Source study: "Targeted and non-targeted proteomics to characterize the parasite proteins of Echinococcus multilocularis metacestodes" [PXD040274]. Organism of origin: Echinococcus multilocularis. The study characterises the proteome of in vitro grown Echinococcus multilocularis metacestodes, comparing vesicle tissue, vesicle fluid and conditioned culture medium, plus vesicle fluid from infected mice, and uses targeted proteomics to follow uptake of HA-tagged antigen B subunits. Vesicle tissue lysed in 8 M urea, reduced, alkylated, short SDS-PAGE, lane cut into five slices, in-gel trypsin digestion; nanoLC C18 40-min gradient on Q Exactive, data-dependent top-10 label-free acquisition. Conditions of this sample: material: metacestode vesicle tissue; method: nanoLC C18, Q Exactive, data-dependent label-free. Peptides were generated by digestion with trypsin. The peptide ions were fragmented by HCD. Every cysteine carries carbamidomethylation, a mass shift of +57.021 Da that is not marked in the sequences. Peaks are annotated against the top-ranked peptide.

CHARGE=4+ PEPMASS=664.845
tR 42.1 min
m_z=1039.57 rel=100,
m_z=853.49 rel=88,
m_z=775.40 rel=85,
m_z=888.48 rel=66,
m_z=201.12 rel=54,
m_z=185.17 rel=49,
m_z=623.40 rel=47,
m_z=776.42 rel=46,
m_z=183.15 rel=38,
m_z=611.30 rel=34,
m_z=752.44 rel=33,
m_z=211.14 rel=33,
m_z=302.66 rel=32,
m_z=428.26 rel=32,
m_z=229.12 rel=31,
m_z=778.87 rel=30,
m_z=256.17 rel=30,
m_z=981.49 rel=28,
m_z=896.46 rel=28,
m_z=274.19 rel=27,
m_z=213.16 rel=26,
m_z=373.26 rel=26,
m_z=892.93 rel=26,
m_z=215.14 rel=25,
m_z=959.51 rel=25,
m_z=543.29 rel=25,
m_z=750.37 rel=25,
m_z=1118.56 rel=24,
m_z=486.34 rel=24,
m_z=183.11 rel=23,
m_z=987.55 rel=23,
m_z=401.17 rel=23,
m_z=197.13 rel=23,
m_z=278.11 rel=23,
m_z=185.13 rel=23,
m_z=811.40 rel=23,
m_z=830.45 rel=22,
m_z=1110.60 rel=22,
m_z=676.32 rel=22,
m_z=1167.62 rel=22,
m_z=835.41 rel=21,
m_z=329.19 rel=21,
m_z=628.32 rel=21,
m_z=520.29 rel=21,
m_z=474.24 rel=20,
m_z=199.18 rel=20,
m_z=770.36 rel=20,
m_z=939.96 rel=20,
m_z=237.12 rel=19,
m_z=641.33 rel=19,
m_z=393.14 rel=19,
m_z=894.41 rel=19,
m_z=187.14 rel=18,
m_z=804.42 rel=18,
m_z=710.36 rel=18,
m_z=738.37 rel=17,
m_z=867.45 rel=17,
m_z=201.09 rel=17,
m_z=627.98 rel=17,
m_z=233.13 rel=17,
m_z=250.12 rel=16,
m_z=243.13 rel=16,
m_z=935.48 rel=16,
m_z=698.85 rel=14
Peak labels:
274.19 → y2 +VR
373.26 → y3 +V
486.34 → y4 +L
623.40 → y5 +H
752.44 → y6 +E
853.49 → y7 +T
1039.57 → y8 +W
520.29 → y8^2
1110.60 → y9 +A
1167.62 → y10 +G
641.33 → y11^2 +N
698.85 → y12^2 +D
778.87 → y13^2 +C
835.41 → y14^2 +L
676.32 → b6
775.40 → b7 +V
888.48 → b8 +I
987.55 → b9 +V
770.36 → y13-17^2
401.17 → internal VGDE
Putative peptide: FKVGDEVIVLCDNGAWTEHLVVR
Conf.: almost certain, 99%
Matched intensity: 40%
Protein: Synaptic vesicle membrane protein VAT 1 (EmuJ_000935200, A0A068YH49)
Residues: 117-139
Organism: Echinococcus multilocularis